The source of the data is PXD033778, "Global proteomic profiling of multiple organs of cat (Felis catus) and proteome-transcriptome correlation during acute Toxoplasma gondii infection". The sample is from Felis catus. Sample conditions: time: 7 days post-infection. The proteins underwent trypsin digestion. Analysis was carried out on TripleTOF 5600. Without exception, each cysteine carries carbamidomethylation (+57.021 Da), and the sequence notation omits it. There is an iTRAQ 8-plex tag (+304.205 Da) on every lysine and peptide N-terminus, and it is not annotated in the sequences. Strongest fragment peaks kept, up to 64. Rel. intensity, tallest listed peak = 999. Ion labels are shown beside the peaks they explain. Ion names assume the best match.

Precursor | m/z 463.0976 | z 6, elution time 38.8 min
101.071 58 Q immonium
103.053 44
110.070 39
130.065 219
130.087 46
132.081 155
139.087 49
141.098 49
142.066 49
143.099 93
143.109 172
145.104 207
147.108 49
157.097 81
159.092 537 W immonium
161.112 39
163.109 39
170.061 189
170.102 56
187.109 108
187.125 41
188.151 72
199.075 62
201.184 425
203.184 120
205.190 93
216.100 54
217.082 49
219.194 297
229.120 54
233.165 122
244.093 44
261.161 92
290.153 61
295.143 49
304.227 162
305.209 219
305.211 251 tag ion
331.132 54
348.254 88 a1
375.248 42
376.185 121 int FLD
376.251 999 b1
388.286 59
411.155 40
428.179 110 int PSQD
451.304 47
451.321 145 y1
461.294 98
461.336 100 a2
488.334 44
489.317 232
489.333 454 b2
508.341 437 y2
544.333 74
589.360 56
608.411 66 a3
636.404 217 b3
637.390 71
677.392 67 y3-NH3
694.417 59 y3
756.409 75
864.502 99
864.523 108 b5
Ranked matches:
1. ALFLDVQKPSQDEWGK [very likely]
Monoisotopic mass: 2772.5578 Da | Precursor error: -5.7 ppm | Bond coverage: 7 of 15 | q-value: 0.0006 | Measured neutral mass: 2772.542 Da | Order taken from the database: L4-D5, V6-E13